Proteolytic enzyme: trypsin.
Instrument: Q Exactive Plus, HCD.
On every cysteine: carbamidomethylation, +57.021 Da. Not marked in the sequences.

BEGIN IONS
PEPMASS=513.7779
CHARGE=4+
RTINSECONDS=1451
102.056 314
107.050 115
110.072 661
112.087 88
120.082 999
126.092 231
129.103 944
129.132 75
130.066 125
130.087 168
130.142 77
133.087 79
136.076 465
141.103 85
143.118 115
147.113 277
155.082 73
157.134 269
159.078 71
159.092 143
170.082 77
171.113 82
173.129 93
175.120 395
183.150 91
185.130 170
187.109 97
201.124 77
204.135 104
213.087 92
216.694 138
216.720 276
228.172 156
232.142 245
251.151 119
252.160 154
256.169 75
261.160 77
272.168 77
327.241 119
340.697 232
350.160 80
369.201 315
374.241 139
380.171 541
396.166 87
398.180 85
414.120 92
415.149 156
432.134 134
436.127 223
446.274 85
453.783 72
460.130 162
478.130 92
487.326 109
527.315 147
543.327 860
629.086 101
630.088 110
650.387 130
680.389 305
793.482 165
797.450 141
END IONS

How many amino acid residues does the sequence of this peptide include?
18 residues long.

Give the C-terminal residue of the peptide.
Arginine, R.

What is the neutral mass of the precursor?
2051.082 Da = 4 × (m/z − 1.00728).

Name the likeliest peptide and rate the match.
{"VKVPDSDEEFLLHPATVR": "99%"}

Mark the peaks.
Imm-E = 102.056; Imm-H = 110.072; Imm-R-NH3 = 112.087; Imm-F = 120.082; y1 = 175.120; b4-NH3++ = 204.135; b2 = 228.172; b5-H2O++ = 261.160; y5++ = 272.168; b3 = 327.241; y6++ = 340.697; int(FLL) = 374.241; int(PDSD) = 415.149; y4 = 446.274; y8++ = 453.783; y9++ = 527.315; y5 = 543.327; y6 = 680.389

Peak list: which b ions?
b2 and b3.

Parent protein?
Fe-S cluster assembly factor HCF101 chloroplastic (ZEAMMB73_Zm00001d004478, A0A1D6EFP7), residues 437 to 454 (shared; other genes: 2).

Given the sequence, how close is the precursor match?
Calculated m/z 513.7745 implies an error of +6.7 ppm.